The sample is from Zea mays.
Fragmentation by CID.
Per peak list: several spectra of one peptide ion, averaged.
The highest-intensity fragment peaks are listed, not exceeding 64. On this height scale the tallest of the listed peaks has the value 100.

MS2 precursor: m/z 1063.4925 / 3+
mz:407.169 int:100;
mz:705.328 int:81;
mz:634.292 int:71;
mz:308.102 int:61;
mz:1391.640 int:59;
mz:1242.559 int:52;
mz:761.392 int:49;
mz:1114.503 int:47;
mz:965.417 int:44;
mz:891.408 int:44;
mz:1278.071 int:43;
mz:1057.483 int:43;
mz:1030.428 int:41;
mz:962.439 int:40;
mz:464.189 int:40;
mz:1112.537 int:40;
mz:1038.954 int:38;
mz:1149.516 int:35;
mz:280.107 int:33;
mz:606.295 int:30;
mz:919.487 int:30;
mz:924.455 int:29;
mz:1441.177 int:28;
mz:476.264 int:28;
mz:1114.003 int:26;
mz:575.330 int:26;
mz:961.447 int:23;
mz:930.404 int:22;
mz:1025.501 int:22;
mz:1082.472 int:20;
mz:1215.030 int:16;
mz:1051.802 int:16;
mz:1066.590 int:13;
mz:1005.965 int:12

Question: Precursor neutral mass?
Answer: Multiplying (m/z − 1.00728) by 3 gives a neutral mass of 3187.456 Da.

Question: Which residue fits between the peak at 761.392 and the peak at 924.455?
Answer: Peak-to-peak difference 163.063; matches tyrosine (Y), residue mass 163.063.

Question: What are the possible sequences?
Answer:
* C(+57.02)FVGGLAWATDDHSLNNAFSTYGEVLESK - 99%

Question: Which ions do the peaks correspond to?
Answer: {"y4": 476.264, "y5": 575.330, "y7": 761.392, "y8": 924.455, "y9": 1025.501, "y10": 1112.537, "y18²⁺": 1005.965, "y20²⁺": 1114.003, "y21²⁺": 1149.516, "y22²⁺": 1242.559, "y23²⁺": 1278.071, "y26²⁺": 1391.640, "y27²⁺": 1441.177, "b2": 308.102, "b3": 407.169, "b4": 464.189, "b6": 634.292, "b7": 705.328, "b8": 891.408, "b9": 962.439, "b18²⁺": 965.417, "b19²⁺": 1038.954, "b20²⁺": 1082.472, "b19-NH3²⁺": 1030.428, "a2": 280.107, "a6": 606.295, "parent-H2O³⁺": 1057.483, "y20²⁺ M+1": 1114.503}

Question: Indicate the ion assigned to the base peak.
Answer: The annotation at m/z 407.169 is b3, which stands for the first 3 residues (CFV), charge 1+.

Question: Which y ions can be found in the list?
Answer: y4, y5, y7, y8, y9, y10, y18, y20, y21, y22, y23, y26 and y27.

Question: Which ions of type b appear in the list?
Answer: b2, b3, b4, b6, b7, b8, b9, b18, b19 and b20.

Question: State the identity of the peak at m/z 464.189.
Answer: The peak at m/z 464.189 is assigned to b4, which represents the first 4 residues (CFVG), charge 1+.